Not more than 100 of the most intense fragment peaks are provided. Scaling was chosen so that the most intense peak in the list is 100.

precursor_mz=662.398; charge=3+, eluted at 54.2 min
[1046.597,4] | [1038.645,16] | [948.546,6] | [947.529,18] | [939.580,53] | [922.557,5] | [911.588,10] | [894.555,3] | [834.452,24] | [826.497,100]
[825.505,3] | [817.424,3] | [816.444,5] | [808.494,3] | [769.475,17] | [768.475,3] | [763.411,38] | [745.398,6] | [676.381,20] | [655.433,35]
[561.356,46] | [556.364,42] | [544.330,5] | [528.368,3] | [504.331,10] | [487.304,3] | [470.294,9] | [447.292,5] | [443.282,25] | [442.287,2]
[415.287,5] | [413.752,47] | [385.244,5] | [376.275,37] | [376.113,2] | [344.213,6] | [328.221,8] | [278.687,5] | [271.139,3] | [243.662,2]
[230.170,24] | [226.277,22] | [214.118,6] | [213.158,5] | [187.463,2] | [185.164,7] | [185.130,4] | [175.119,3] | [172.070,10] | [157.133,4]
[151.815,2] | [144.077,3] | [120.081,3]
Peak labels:
m/z 376.275: y1 +K[TMT6plex]
m/z 504.331: y2 +Q
m/z 561.356: y3 +G
m/z 676.381: y4 +D
m/z 763.411: y5 +S
m/z 834.452: y6 +A
m/z 947.529: y7 +L
m/z 1046.597: y8 +V
m/z 344.213: b1 +[TMT6plex]-N
m/z 443.282: b2 +V
m/z 556.364: b3 +I
m/z 655.433: b4 +V
m/z 769.475: b5 +N
m/z 826.497: b6 +G
m/z 939.580: b7 +L
m/z 1038.645: b8 +V
m/z 487.304: y2-NH3
m/z 544.330: y3-NH3
m/z 745.398: y5-H2O
m/z 816.444: y6-H2O
m/z 817.424: y6-NH3
m/z 808.494: b6-H2O
m/z 922.557: b7-NH3
m/z 415.287: a2
m/z 528.368: a3
m/z 911.588: a7
m/z 144.077: int(NG-CO)
m/z 157.133: int(LA-CO)
m/z 172.070: int(NG)
m/z 185.130: int(LA)
m/z 185.164: int(VI-CO)
m/z 213.158: int(VI)
m/z 214.118: int(VN)
m/z 271.139: int(VNG)
m/z 230.170: whole tag
ID: [TMT6plex]-NVIVNGLVLASDGQK[TMT6plex]
Estimated probability: 0.99
Molecular formula: C82[13C]8H155N21[15N]2O26
Calculated mass: 1984.1723 Da
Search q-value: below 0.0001
Source protein: Isoleucine--tRNA ligase, cytoplasmic (IARS1, P41252)
Location: 586-600
Taxon: Homo sapiens

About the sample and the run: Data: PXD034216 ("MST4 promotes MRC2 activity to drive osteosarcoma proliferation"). Organism(s): Homo sapiens. Sample conditions: strain: SaOS-2; material: osteosarcoma cells; tmt mix: MST4 overexpression and empty vector control, three replicates each. The enzyme used for digestion was trypsin. Mass spectrometer Orbitrap Fusion, fragmentation HCD.